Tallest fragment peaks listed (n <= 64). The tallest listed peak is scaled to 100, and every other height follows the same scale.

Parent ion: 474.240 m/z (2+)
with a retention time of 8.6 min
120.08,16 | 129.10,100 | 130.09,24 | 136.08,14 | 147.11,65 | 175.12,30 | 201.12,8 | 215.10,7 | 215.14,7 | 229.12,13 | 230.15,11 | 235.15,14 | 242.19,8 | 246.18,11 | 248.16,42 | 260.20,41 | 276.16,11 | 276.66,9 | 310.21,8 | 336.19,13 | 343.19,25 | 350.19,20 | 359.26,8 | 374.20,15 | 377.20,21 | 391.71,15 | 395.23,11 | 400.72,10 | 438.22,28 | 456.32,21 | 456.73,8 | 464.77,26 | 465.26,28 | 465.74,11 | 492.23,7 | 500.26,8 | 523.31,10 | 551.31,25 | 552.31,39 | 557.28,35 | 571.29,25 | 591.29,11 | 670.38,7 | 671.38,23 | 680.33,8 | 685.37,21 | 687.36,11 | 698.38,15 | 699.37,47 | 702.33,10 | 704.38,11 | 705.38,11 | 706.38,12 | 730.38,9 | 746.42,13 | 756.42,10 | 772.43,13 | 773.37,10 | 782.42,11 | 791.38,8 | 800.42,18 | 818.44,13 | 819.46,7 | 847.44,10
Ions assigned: 175.12 = y1, 374.20 = y6^2+, 377.20 = y3, 465.74 = precursor-NH3^2+, 492.23 = y4, 571.29 = b5, 591.29 = y5, 702.33 = b6, 730.38 = y6-NH3, 773.37 = b7
Suggested sequence: AERVDMAR
Match confidence: 0.90
Molecular formula: C37H66N14O13S | Calculated mass: 946.4654 Da | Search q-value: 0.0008 | Source protein: Aconitate hydratase A (Celly_0466, F0R9H9) | Residues: 16-23 | Taxon: Cellulophaga lytica | Cleavage: one end was not made by the enzyme | Residues the ladder does not order: A1-E2

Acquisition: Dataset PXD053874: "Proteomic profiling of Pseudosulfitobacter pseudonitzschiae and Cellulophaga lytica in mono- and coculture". The study's record names Cellulophaga lytica and Pseudosulfitobacter pseudonitzschiae. Recorded for this sample: material: cells from agar colonies; medium: RMAR agar (1.2% agar). The protease used was trypsin. Mass spectrometer: Orbitrap Exploris 480. Fragmentation method: HCD.